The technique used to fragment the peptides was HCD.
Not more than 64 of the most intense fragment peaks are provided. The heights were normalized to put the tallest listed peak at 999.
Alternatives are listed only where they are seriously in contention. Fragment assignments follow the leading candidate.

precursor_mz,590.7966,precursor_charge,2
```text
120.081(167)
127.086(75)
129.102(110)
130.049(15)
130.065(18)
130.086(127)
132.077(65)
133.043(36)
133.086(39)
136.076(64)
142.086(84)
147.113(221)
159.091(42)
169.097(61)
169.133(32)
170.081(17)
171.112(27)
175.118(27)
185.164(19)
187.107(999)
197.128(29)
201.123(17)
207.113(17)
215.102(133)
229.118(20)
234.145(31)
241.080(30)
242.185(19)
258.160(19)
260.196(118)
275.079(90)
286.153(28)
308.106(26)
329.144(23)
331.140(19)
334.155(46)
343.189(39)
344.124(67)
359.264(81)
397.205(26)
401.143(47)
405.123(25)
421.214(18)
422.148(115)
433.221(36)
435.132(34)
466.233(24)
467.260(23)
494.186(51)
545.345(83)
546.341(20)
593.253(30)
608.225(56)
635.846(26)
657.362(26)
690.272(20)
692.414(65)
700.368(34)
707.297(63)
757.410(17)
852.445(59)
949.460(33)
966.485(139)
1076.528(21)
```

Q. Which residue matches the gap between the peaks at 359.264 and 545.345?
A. The gap equals 186.081 and corresponds to tryptophan (W), which has a residue mass of 186.079.

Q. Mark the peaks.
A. 120.081 [Imm-F]; 129.102 [y1-H2O]; 130.086 [y1-NH3]; 133.043 [Imm-C(cam)]; 147.113 [y1]; 159.091 [Imm-W]; 187.107 [a2]; 215.102 [b2]; 242.185 [y2-H2O]; 258.160 [internal WV-CO]; 260.196 [y2]; 275.079 [internal NC[+57.0215]]; 286.153 [internal WV]; 308.106 [internal C[+57.0215]F]; 329.144 [b3]; 334.155 [internal FW]; 359.264 [y3]; 422.148 [internal NC[+57.0215]F]; 433.221 [internal FWV]; 494.186 [internal C[+57.0215]FW]; 545.345 [y4]; 593.253 [internal C[+57.0215]FWV]; 608.225 [internal NC[+57.0215]FW]; 692.414 [y5]; 852.445 [y6]; 949.460 [y7-NH3]; 966.485 [y7]

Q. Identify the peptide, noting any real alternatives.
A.
* DVNC[+57.0215]FWVIK - very high, 99%